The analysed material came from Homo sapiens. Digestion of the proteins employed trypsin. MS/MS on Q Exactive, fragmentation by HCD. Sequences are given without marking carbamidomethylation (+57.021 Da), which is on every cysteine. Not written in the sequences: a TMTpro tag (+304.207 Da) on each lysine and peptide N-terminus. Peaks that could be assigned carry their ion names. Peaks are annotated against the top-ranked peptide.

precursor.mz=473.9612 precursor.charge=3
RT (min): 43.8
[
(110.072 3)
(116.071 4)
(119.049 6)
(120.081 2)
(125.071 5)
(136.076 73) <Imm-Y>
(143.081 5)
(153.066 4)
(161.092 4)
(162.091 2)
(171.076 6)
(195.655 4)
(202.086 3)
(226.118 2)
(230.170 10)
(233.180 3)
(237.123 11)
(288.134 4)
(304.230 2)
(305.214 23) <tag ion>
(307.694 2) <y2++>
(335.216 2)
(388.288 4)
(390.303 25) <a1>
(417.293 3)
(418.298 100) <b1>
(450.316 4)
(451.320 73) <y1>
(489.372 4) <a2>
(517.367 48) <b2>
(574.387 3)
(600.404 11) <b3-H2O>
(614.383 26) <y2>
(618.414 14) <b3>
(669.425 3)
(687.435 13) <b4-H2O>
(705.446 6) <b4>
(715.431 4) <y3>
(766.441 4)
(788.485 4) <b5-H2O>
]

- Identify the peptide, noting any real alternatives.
  - IVTSTYK: 99%

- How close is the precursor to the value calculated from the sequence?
  With a calculated m/z of 473.9616, the error comes to -0.9 ppm.

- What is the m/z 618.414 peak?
  Assignment for m/z 618.414: b3, i.e. the first 3 residues (IVT), charge 1+.

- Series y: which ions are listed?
  y1, y2 and y3.